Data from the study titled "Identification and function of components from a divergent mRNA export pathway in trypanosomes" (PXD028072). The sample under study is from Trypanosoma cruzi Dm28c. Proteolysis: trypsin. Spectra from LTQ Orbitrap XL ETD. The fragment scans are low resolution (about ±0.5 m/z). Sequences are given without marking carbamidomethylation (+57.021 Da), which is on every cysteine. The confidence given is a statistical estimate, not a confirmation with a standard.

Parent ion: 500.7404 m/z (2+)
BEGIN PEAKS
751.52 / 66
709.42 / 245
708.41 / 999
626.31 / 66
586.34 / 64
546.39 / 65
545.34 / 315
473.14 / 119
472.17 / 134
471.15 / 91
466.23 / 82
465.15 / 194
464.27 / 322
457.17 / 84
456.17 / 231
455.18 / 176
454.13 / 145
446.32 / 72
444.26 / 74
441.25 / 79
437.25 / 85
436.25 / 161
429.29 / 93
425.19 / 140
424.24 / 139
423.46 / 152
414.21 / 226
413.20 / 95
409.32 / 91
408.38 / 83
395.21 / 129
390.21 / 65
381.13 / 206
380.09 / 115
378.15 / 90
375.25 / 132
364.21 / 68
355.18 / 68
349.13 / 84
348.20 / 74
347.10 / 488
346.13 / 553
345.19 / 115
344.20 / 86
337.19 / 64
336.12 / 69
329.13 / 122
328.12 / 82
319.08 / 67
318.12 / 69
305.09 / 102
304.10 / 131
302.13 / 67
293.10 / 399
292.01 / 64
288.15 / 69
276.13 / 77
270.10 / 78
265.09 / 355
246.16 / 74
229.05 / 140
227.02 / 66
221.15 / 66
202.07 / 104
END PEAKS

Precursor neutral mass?
By the relation M = (m/z − 1.00728) × 2, M is 999.466 Da.

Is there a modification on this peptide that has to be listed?
No, there is none to report.

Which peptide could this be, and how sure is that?
YEYGLEAR
Certainty: 90%

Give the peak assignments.
y2 = 246.16 | a2 = 265.09 | b2-NH3 = 276.13 | b2 = 293.10 | y3 = 375.25 | b3 = 456.17 | b3 M+1 = 457.17 | y5 = 545.34 | y5 M+1 = 546.39 | b5 = 626.31 | y6 = 708.41 | y6 M+1 = 709.42

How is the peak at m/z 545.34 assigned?
The signal at m/z 545.34 corresponds to y5, namely the last 5 residues (GLEAR), charge 1+.

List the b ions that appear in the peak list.
b2, b3 and b5.